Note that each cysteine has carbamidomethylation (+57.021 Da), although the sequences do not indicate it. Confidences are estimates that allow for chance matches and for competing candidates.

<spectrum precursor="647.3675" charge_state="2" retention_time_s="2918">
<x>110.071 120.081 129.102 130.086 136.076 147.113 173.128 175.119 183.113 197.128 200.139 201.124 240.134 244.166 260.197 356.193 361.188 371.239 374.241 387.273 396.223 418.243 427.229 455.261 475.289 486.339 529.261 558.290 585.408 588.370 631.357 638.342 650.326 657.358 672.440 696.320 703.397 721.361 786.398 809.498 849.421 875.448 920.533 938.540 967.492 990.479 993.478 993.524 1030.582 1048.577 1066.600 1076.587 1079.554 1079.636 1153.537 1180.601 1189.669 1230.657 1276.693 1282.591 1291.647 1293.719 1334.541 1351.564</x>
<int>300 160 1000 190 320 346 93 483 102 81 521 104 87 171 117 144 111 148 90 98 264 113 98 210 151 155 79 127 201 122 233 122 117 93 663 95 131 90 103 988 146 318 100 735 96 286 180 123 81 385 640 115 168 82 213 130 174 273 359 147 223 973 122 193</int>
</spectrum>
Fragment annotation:
- y1, 175.119
- y3, 387.273
- y4, 486.339
- y5, 585.408
- y6, 672.440
- y7, 809.498
- y8, 938.540
- y9, 1066.600
- b3, 356.193
- y8-H2O, 920.533
- a2, 200.139
- precursor, 1293.719
- imm. H, 110.071
Assignment: NLQEHSVVLVR - 99%
Formula: C56H96N18O17; Mass error: +0.3 ppm; Backbone bonds with an ion: 8 of 10; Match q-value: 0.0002; Observed mass: 1292.720 Da; Specificity: one end was not made by the enzyme; Order not fixed by the main ion series: N1-L2, L9-V10

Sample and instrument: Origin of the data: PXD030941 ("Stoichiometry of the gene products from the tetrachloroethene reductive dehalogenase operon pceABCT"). Sonication lysis, ultracentrifugation into soluble and membrane fractions, RapiGest, reduction/alkylation, Trypsin/LysC digestion, C18 stage tip; nanoLC C18 150 min gradient on Orbitrap Exploris 480, DDA top10 HCD. enzyme=trypsin. Recorded on Orbitrap Exploris 480.